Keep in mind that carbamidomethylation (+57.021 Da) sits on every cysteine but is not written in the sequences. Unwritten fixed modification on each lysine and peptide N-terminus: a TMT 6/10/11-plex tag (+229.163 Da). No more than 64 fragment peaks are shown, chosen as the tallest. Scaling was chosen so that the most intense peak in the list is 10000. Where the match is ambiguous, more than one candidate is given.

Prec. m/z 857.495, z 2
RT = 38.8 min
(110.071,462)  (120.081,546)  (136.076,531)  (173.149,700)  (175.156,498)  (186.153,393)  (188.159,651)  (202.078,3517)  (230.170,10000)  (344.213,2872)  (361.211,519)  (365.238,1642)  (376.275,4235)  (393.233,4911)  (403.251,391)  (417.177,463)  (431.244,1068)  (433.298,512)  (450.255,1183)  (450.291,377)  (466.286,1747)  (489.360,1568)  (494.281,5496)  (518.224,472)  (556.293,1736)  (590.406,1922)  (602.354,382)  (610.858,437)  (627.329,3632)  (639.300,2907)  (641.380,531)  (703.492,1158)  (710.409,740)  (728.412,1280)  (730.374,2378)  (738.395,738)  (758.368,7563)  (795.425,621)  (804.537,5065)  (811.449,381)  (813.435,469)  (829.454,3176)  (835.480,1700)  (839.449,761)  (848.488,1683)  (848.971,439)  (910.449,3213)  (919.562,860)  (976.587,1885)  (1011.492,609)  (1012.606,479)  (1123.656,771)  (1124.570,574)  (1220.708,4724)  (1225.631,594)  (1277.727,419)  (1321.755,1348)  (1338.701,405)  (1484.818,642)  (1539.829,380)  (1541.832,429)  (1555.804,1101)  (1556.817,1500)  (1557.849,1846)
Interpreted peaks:
- y1, 376.275
- y2, 489.360
- y3, 590.406
- y4, 703.492
- y5, 804.537
- y6, 919.562
- y7, 976.587
- y8, 1123.656
- y9, 1220.708
- y9(2+), 610.858
- y10, 1321.755
- b1, 393.233
- b2, 494.281
- b4, 738.395
- b5, 795.425
- b6, 910.449
- b7, 1011.492
- b9, 1225.631
- b10, 1338.701
- a1, 365.238
- a2, 466.286
- a4, 710.409
- parent-H2O(2+), 848.488
- int PFGN[+0.9840], 417.177
- int PFGN[+0.9840]T, 518.224
- imm. F, 120.081
- imm. Y, 136.076
- intact tag, 230.170
Peptide: YTPFGN[+0.9840]TLTLK
Reliability: 99%
PTMs: deamidation on N6
Molecular formula: C75[13C]8H130N14[15N]2O22
Matched intensity: 55%
Bond coverage: 10 of 10
Precursor neutral mass: 1712.975 Da
Order not fixed by the main ion series: none

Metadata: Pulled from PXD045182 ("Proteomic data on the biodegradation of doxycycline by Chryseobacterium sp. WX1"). The analysed material came from Chryseobacterium sp. P567. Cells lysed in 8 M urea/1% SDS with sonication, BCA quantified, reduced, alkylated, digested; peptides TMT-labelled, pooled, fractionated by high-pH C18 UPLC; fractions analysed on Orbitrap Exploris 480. Recorded for this sample: strain: WX1; material: cells; time: 24 h; medium: doxycycline degradation medium. Proteins were subjected to digestion with trypsin. Tandem mass spectra were obtained on Orbitrap Exploris 480 by means of HCD fragmentation.